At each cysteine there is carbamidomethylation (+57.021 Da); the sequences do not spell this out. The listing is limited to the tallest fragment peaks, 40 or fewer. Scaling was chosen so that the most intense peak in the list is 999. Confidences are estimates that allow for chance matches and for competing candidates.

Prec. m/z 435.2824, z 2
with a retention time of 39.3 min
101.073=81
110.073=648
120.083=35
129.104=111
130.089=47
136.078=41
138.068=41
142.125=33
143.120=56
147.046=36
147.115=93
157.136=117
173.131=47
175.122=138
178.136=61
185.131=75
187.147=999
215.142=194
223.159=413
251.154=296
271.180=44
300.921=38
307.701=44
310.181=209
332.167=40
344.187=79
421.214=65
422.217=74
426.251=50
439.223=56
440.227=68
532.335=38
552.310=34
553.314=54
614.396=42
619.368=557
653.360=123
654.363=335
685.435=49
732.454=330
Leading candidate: AIAPLAVSK
ID confidence: 0.55
Other candidates: other 0.45
Fragment ions:
147.115	y1
614.396	y6
307.701	y6 2+
685.435	y7
185.131	b2
129.104	y1-H2O
130.089	y1-NH3
157.136	a2

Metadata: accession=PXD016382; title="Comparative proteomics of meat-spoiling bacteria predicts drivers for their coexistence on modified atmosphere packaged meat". Conditions of this sample: material: bacterial cells; medium: meat simulation medium; time: exponential growth phase. Proteolysis was carried out with trypsin. The measurements used Q Exactive HF-X as the mass spectrometer and HCD for fragmentation.